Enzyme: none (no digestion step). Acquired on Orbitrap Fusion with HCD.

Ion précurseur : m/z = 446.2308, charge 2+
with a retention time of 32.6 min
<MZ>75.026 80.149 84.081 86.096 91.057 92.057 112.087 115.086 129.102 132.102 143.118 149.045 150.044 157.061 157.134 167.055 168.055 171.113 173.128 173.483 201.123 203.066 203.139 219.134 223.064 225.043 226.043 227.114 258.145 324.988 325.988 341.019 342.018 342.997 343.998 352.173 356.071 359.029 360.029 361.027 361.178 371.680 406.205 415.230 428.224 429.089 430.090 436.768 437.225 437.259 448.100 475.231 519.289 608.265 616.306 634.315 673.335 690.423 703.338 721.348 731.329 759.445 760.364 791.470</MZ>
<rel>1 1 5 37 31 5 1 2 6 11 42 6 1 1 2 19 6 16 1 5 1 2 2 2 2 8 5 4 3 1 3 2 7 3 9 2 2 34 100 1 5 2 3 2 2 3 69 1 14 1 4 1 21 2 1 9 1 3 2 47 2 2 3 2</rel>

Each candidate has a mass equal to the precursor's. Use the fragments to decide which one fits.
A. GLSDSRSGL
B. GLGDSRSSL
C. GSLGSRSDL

Option A.

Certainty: very strong, 99%
Fragment assignments: {"721.35": "y(7)", "143.12": "a(2)", "86.10": "imm. L/I", "519.29": "y(5)", "171.11": "b(2)", "437.23": "parent-H2O++", "132.10": "y(1)", "634.32": "y(6)", "361.18": "y(7)++", "760.36": "b(8)", "258.15": "b(3)", "703.34": "b(7)", "352.17": "b(7)++", "371.68": "b(8)-H2O++", "415.23": "y(4)-NH3", "616.31": "b(6)", "112.09": "imm. R-NH3"}